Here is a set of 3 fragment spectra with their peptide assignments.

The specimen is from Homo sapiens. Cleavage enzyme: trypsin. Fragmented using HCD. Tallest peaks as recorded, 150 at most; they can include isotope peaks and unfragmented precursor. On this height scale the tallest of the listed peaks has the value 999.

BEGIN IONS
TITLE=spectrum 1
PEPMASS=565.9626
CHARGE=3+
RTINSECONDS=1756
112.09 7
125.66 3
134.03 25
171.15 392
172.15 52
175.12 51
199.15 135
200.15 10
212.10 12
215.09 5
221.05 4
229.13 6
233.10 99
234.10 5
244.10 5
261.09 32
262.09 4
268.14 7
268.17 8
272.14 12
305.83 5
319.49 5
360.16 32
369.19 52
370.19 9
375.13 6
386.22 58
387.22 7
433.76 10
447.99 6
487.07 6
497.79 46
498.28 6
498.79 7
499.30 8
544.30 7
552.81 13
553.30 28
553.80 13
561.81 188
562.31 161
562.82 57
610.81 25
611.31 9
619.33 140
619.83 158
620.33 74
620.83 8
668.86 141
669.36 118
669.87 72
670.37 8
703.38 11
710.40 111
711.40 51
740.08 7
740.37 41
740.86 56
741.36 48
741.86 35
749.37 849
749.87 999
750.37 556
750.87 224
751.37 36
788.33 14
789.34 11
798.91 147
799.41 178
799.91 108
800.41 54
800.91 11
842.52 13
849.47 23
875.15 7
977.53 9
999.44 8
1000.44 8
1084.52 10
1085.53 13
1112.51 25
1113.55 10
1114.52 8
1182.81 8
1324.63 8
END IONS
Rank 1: VVC[+57.0215]VDQ[+0.9840]QRPNIPNR
Reliability: 85%
Lower-ranked matches: VVC[+57.0215]VDQQ[+0.9840]RPNIPNR, 5%
The fragments leave the site open.
Formula: C70H118N24O23S | Monoisotopic mass: 1694.8522 Da | Taxon: Homo sapiens | Order taken from the database: C3-Q6, P9-N10, P12-N13
What each peak is, assuming the first:
m/z 175.12: y1
m/z 386.22: y3
m/z 499.30: y4
m/z 710.40: y6
m/z 433.76: y7²⁺
m/z 497.79: y8²⁺
m/z 749.37: y12²⁺
m/z 798.91: y13²⁺
m/z 199.15: b2
m/z 272.14: y2-NH3
m/z 369.19: y3-NH3
m/z 849.47: y7-NH3
m/z 977.53: y8-NH3
m/z 610.81: y10-H2O²⁺
m/z 740.37: y12-H2O²⁺
m/z 740.86: y12-NH3²⁺
m/z 171.15: a2
m/z 212.10: int. PN
m/z 112.09: imm(R-NH3)
m/z 172.15: a2 isotope
m/z 200.15: b2 isotope
m/z 370.19: y3-NH3 isotope
m/z 387.22: y3 isotope
m/z 611.31: y10-H2O²⁺ isotope
m/z 711.40: y6 isotope
m/z 741.36: y12-NH3²⁺ isotope
m/z 741.86: y12-NH3²⁺ 2nd isotope
m/z 749.87: y12²⁺ isotope
m/z 750.37: y12²⁺ 2nd isotope
m/z 750.87: y12²⁺ 3rd isotope
m/z 799.41: y13²⁺ isotope
m/z 799.91: y13²⁺ 2nd isotope
m/z 800.41: y13²⁺ 3rd isotope

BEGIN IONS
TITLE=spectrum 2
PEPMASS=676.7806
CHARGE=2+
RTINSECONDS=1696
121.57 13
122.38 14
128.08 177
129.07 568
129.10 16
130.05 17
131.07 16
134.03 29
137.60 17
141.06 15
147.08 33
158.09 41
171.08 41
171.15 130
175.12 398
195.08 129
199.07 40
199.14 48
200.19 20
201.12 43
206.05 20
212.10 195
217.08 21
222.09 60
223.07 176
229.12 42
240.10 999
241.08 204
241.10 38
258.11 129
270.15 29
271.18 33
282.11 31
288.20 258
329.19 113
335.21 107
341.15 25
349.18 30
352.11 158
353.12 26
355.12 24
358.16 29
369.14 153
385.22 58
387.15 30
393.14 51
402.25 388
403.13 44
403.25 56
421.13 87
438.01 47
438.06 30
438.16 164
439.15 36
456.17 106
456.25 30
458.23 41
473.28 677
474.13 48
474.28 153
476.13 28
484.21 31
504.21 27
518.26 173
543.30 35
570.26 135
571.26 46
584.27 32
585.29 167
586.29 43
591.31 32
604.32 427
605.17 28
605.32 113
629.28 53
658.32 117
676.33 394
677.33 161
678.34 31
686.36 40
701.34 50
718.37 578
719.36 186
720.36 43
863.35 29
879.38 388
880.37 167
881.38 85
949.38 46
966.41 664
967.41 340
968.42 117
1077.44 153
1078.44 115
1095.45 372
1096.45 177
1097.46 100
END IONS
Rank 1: EQESC[+57.0215]N[+0.9840]MANIR
Reliability: 99%
Lower-ranked matches: none found
Formula: C51H85N17O22S2 | Monoisotopic mass: 1351.5497 Da | Taxon: Homo sapiens | Order taken from the database: E1-Q2, C5-N6
What each peak is:
m/z 175.12: y1
m/z 288.20: y2
m/z 402.25: y3
m/z 473.28: y4
m/z 604.32: y5
m/z 879.38: y7
m/z 966.41: y8
m/z 1095.45: y9
m/z 258.11: b2
m/z 387.15: b3
m/z 158.09: y1-NH3
m/z 271.18: y2-NH3
m/z 385.22: y3-NH3
m/z 456.25: y4-NH3
m/z 949.38: y8-NH3
m/z 1077.44: y9-H2O
m/z 240.10: b2-H2O
m/z 241.08: b2-NH3
m/z 369.14: b3-H2O
m/z 456.17: b4-H2O
m/z 199.07: int. ES-H2O
m/z 217.08: int. ES
m/z 241.10: b2-H2O isotope
m/z 403.25: y3 isotope
m/z 474.28: y4 isotope
m/z 605.32: y5 isotope
m/z 967.41: y8 isotope
m/z 968.42: y8 2nd isotope
m/z 1078.44: y9-H2O isotope
m/z 1096.45: y9 isotope
m/z 1097.46: y9 2nd isotope

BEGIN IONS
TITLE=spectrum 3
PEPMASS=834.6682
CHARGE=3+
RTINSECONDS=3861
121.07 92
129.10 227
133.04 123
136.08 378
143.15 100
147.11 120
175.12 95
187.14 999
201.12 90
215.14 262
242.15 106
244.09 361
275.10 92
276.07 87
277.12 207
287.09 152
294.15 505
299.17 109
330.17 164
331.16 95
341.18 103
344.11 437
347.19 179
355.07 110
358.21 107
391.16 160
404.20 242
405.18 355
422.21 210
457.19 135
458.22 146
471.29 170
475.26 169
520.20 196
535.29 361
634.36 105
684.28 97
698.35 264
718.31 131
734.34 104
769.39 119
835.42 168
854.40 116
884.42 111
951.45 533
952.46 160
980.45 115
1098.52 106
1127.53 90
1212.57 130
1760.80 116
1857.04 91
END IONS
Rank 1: TIDQFEYDGC[+57.0215]DNC[+57.0215]DAYLQM[+15.9949]K
Reliability: 99%
Lower-ranked matches: none found
Formula: C104H152N26O40S3 | Monoisotopic mass: 2500.9821 Da | Taxon: Homo sapiens | Order taken from the database: T1-I2, F5-E6, Y7-C13
What each peak is:
m/z 147.11: y1
m/z 294.15: y2
m/z 422.21: y3
m/z 535.29: y4
m/z 698.35: y5
m/z 769.39: y6
m/z 884.42: y7
m/z 215.14: b2
m/z 330.17: b3
m/z 458.22: b4
m/z 734.34: b6
m/z 129.10: y1-H2O
m/z 358.21: y3-CH4SO
m/z 404.20: y3-H2O
m/z 405.18: y3-NH3
m/z 471.29: y4-CH4SO
m/z 634.36: y5-CH4SO
m/z 980.45: y8-CH4SO
m/z 187.14: a2
m/z 242.15: int. LQ
m/z 244.09: int. DQ
m/z 276.07: int. C[+57.0215]D
m/z 277.12: int. FE
m/z 391.16: int. DQF
m/z 520.20: int. DQFE
m/z 133.04: imm(C(cam))
m/z 136.08: imm(Y)